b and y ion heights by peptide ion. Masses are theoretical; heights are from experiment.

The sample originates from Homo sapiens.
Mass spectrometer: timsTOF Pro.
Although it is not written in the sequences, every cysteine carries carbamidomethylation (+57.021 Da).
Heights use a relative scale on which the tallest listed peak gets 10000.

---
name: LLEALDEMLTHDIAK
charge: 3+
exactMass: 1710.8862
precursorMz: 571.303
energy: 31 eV
Mz: [227.175,331.234,356.218,399.229,427.255,446.261,529.271,583.320,586.784,643.326,678.845,684.367,743.366,797.452,799.908,928.492,1057.535,1172.562,1356.683]
y: [7622,2476,3665,5049,2476,7822,8418,10000,7031,8120,6533,7622,5645,7822,4258,5942,2079,5840,2377]
label: ["b2","y3","b3","y7(2+)","b4","y4","y9(2+)","y5","y10(2+)","y11(2+)","y12(2+)","y6","y13(2+)","y7","y14(2+)","y8","y9","y10","y12"]

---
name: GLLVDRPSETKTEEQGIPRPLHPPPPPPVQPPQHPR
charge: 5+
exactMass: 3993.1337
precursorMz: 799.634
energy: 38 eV
Mz: [272.172,317.675,366.201,383.265,409.231,430.230,528.291,537.289,576.817,625.344,634.342,649.359,654.393,673.870,713.880,731.395,770.923,839.452,842.431,859.453,958.522,967.521,1055.574,1152.627,1159.129,1227.659]
y: [2329,2329,6714,1689,3152,1598,2238,4202,1598,1050,3059,1735,1096,2374,1781,10000,2009,1553,3013,2649,2649,2421,502,1005,1461,2832]
label: ["y2","y5(2+)","y6(2+)","b4","y3","y7(2+)","y9(2+)","y4","y10(2+)","y11(2+)","y5","b12(2+)","b6","y12(2+)","b13(2+)","y6","y14(2+)","y15(2+)","b15(2+)","y7","y8","b9","y9","y10","b21(2+)","b22(2+)"]

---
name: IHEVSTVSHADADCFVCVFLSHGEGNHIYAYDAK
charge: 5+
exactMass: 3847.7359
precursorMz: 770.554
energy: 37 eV
Mz: [218.150,240.134,251.150,333.177,380.193,479.261,495.754,496.240,531.272,547.767,566.293,567.277,576.278,588.786,624.304,667.341,669.310,681.818,730.341,737.839,761.833,766.409,781.355,835.367,837.897,843.425,853.441,884.902,911.431,960.966,964.917,990.500,1014.451,1040.981,1090.515,1176.564,1362.628]
y: [971,5146,5049,9224,7866,2717,3010,10000,3884,9224,971,2136,1068,5342,4077,2136,4465,5630,5435,4465,2913,2717,4661,6895,5532,5244,4951,1165,4951,6504,7671,6895,2524,5728,4563,1068,3979]
label: ["y2","b4(2+)","b2","y3","b3","b4","b9(2+)","y4","b10(2+)","y9(2+)","b5","y5","y10(2+)","b11(2+)","b12(2+)","b6","y12(2+)","b13(2+)","y6","y13(2+)","b14(2+)","b7","y14(2+)","b15(2+)","y15(2+)","y7","b8","b16(2+)","y16(2+)","y17(2+)","b17(2+)","b9","b18(2+)","y18(2+)","y19(2+)","b11","b13"]

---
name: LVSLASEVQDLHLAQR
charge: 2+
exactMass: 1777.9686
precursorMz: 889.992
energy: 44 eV
Mz: [213.160,300.192,303.178,374.215,413.276,484.313,487.299,571.345,624.358,700.388,737.442,799.456,852.469,927.515,980.527,1042.542,1079.596,1208.638,1292.684,1295.670,1366.707]
y: [8530,10000,4771,7983,5688,4771,9907,2202,7065,4404,5688,4771,3669,4863,5229,2111,5322,3394,6055,6328,5962]
label: ["b2","b3","y2","y3","b4","b5","y4","b6","y5","b7","y6","b8","y7","b9","y8","b10","y9","y10","b12","y11","y12"]

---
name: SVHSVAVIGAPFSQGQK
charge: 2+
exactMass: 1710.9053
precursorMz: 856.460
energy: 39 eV
Mz: [275.171,324.167,411.199,510.267,547.283,581.304,680.373,694.352,850.478,919.463,921.515,1032.547,1388.753]
y: [1562,5469,2031,9062,9375,1562,7031,10000,4219,3125,9531,5312,4375]
label: ["y2","b3","b4","b5","y5","b6","b7","y6","b9","y9","b10","y10","y14"]

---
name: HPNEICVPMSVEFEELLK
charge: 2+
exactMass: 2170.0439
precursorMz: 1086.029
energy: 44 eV
Mz: [235.119,260.197,502.324,591.289,631.366,850.388,907.477,947.440,1078.481,1321.671,1420.739]
y: [10000,2698,2585,3933,1124,3035,1236,2810,1124,3259,1236]
label: ["b2","y2","y4","b5","y5","b7","y7","b8","b9","y11","y12"]

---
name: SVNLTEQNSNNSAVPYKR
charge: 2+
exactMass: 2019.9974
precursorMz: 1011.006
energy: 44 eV
Mz: [301.151,303.214,515.282,563.330,644.325,662.398,772.384,886.427,973.458,1048.553,1377.687]
y: [7559,6860,2908,10000,6626,1279,5698,3372,6162,1511,4651]
label: ["b3","y2","b5","y4","b6","y5","b7","b8","b9","y9","y12"]

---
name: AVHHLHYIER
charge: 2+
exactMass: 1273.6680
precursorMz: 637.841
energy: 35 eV
Mz: [304.162,308.172,417.246,445.231,558.315,580.309,695.374,717.368,830.452,858.437,967.511,1100.564,1104.570]
y: [1833,3755,2271,3101,1921,2664,1048,10000,4673,1791,3711,917,2883]
label: ["y2","b3","y3","b4","b5","y4","b6","y5","y6","b7","y7","b9","y8"]

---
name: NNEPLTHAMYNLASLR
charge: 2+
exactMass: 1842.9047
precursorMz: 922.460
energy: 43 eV
Mz: [288.203,358.136,568.273,836.462,877.416,967.503,1008.457,1038.540,1175.599]
y: [2035,3806,2566,1947,10000,3186,2832,2035,3362]
label: ["y2","b3","b5","y7","b8","y8","b9","y9","y10"]

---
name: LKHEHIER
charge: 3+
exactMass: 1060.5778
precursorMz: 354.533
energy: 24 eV
Mz: [277.656,304.162,379.245,410.707,417.246,554.305,645.347,683.347,820.406]
y: [5474,5190,3208,5850,3867,9150,2264,10000,5474]
label: ["y4(2+)","y2","b3","y6(2+)","y3","y4","b5","y5","y6"]

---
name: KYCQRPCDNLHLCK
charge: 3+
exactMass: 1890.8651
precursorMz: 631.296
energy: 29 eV
Mz: [292.166,307.143,420.228,497.223,554.737,578.766,668.300,793.372,800.861,873.387,882.392]
y: [4172,2284,1654,2520,10000,1654,3308,4331,4094,4568,1969]
label: ["b2","y2","y3","b7(2+)","b8(2+)","y9(2+)","b10(2+)","b12(2+)","y12(2+)","b13(2+)","y13(2+)"]